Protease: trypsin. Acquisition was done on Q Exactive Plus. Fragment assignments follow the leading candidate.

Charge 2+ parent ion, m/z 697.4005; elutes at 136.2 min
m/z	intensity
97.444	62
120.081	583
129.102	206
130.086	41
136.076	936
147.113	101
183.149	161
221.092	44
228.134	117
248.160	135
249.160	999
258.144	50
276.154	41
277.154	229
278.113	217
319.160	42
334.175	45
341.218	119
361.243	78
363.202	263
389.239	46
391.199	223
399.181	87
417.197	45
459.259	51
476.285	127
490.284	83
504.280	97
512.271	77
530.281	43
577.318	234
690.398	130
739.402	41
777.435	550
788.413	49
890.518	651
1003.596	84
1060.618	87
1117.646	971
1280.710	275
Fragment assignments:
147.11  y1 +K
248.16  y2 +T
361.24  y3 +I
490.28  y4 +E
577.32  y5 +S
690.40  y6 +L
777.44  y7 +S
890.52  y8 +L
1003.60  y9 +I
1060.62  y10 +G
1117.65  y11 +G
1280.71  y12 +Y
277.15  b2 +IY
334.18  b3 +G
391.20  b4 +G
504.28  b5 +I
129.10  y1-H2O
130.09  y1-NH3
249.16  a2
363.20  a4
476.29  a5
221.09  int YG
228.13  int GGI
278.11  int YGG
341.22  int GGIL
417.20  int SLSE
136.08  imm. Y
Top hit: IYGGILSLSEITK
Est. probability: 99%
Modified residues: none | Monoisotopic mass: 1392.7864 Da | Precursor error: +0.0 ppm | Intensity explained: 84% | Cleavages seen: 12 of 12 | Observed mass: 1392.786 Da | Stretches of unproven order: none